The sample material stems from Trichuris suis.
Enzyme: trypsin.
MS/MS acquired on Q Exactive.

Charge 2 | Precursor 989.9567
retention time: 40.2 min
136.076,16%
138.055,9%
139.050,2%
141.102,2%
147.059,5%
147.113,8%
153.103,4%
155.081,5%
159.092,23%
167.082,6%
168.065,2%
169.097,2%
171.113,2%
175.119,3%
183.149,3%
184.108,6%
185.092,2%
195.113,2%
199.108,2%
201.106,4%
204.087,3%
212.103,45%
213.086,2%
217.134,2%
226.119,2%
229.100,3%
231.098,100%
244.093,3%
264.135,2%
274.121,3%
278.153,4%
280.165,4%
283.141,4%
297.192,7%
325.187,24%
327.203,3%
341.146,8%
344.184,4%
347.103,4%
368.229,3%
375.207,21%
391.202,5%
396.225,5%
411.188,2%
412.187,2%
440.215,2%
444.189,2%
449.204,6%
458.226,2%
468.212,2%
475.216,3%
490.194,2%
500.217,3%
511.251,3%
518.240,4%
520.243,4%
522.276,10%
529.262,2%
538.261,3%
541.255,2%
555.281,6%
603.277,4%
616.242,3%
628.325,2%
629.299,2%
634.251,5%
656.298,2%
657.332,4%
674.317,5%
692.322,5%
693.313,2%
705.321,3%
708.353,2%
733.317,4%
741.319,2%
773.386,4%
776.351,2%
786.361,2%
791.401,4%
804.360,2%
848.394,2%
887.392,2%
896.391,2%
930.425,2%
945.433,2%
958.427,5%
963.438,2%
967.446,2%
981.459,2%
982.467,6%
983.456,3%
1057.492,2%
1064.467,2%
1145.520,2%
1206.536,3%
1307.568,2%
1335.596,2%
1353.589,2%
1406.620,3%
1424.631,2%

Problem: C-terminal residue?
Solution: The residue is aspartate (D).

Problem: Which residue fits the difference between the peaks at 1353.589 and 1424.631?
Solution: Between the peaks lies a gap of 71.042, matching alanine (A), for which the residue mass is 71.037.

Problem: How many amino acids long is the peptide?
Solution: The peptide has 20 residues.

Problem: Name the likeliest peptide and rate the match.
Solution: YGLDATAVGDEGGFAPNIPD (confidence 99%)

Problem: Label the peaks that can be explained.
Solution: 136.076 (Imm-Y); 213.086 (y2-H2O); 231.098 (y2); 244.093 (internal EGG); 283.141 (internal APN); 325.187 (internal PNI); 344.184 (y3); 396.225 (internal APNI); 440.215 (y4-H2O); 449.204 (b4); 458.226 (y4); 520.243 (b5); 538.261 (y5-NH3); 555.281 (y5); 603.277 (b6-H2O); 674.317 (b7-H2O); 692.322 (b7); 773.386 (y7); 791.401 (b8); 945.433 (b10-H2O); 963.438 (b10); 981.459 (precursor-NH3++); 1206.536 (b13); 1335.596 (b14-H2O); 1353.589 (b14); 1406.620 (b15-H2O); 1424.631 (b15)

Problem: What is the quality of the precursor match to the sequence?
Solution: Using the theoretical m/z of 989.9551, one obtains an error of +1.6 ppm.